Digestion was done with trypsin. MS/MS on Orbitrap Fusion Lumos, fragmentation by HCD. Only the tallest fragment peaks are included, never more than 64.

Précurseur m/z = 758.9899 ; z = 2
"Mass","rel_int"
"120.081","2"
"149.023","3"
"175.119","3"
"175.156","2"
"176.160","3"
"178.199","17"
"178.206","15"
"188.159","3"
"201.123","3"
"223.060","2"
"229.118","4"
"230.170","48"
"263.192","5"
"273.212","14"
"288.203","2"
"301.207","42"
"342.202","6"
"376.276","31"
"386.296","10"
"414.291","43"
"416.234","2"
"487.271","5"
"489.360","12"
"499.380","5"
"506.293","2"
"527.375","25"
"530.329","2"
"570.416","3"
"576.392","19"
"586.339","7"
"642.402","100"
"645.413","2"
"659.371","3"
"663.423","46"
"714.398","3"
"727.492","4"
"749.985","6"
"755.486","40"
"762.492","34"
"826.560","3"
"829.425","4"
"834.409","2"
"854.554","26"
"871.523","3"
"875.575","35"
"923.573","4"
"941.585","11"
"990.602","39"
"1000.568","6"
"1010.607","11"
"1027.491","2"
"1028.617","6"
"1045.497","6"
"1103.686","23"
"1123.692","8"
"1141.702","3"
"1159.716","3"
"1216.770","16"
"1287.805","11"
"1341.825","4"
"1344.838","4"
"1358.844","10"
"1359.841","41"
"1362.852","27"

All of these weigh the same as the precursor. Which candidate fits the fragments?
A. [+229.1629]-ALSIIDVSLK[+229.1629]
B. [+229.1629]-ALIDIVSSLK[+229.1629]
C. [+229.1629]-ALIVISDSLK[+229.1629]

B
Totals of matched b and y ions: 11 for A, 18 for B and 13 for C.

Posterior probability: 0.99
What each peak is: 642.402 -> b4, 230.170 -> whole tag, 663.423 -> y4, 414.291 -> b2, 301.207 -> b1, 755.486 -> b5, 990.602 -> y7, 875.575 -> y6, 762.492 -> y5, 376.276 -> y1, 854.554 -> b6, 527.375 -> b3, 1103.686 -> y8, 576.392 -> y3, 1216.770 -> y9, 273.212 -> a1, 489.360 -> y2, 941.585 -> b7, 1010.607 -> b8-H2O, 386.296 -> a2, 1123.692 -> b9-H2O, 749.985 -> precursor-H2O²⁺, 342.202 -> int LID, 1028.617 -> b8, 499.380 -> a3, 727.492 -> a5, 923.573 -> b7-H2O, 229.118 -> int ID, 826.560 -> a6, 1141.702 -> b9, 201.123 -> int SL, 645.413 -> y4-H2O